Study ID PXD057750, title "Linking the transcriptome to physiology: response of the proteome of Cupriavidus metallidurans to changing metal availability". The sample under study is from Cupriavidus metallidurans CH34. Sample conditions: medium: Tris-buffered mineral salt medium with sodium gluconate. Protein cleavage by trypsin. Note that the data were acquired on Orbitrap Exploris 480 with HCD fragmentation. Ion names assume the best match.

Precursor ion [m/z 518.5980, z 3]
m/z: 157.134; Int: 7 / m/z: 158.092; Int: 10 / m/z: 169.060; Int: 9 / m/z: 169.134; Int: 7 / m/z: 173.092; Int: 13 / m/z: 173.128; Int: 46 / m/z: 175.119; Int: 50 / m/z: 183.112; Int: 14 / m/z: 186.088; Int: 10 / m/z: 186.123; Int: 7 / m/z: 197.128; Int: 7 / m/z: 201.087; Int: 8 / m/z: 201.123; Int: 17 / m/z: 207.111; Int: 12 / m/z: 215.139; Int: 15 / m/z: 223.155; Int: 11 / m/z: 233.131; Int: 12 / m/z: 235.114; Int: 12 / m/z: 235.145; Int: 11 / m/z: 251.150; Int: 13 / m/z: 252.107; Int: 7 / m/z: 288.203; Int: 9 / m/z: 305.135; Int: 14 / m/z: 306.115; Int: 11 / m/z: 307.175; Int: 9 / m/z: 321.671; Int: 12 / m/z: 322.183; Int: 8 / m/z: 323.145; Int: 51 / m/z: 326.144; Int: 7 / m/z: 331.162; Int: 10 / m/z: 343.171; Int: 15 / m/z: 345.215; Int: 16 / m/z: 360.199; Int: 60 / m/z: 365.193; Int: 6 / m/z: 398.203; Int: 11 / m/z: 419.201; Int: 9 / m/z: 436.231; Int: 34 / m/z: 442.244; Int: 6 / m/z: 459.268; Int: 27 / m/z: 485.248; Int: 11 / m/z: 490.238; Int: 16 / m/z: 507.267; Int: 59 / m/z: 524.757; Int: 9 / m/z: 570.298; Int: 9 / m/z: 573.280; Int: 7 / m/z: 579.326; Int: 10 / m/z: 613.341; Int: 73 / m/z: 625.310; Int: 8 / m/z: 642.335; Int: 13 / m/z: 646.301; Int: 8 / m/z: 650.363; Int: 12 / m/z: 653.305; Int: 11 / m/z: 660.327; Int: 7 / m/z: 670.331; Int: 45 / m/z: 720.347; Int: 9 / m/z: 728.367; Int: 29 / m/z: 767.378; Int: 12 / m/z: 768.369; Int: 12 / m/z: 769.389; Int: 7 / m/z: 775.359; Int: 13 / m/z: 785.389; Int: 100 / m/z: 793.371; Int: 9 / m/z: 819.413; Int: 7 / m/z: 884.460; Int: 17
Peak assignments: y_1 +R = 175.119 | y_3 +GQ = 360.199 | y_4 +V = 459.268 | y_6 +AT(-18.01) = 613.341 | y_6 2+ = 307.175 | y_7 +D = 728.367 | y_8 +G = 785.389 | y_9 +V = 884.460 | b_2 +AN = 186.088 | b_3 +H = 323.145 | b_4 +L = 436.231 | b_5 +A = 507.267 | b_6 +Y = 670.331 | y_3-NH3 = 343.171 | y_4-NH3 = 442.244 | y_8-H2O = 767.378 | y_8-NH3 = 768.369 | b_2-NH3 = 169.060 | b_3-H2O = 305.135 | b_4-NH3 = 419.201 | b_5-NH3 = 490.238 | b_6-NH3 = 653.305 | a_2 = 158.092 | a_6 = 642.335 | int T(-18.01)V = 183.112 | int HL-CO = 223.155 | int HL = 251.150 | int NH = 252.107 | int NHL = 365.193 | int HLAY = 485.248
Assignment: ANHLAYVGDAT(-18.01)VGQR
Match probability: 85%
Close rivals: anything else (15%)
PTMs: dehydration on T11
Molecular formula: C67H104N22O21
Theoretical neutral mass: 1552.7746 Da
Precursor mass error: -1.6 ppm
Explained intensity: 67%
Backbone bonds with an ion: 11 of 14
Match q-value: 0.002
Residues whose order the peaks leave open: A1-N2, A10-T11, G13-Q14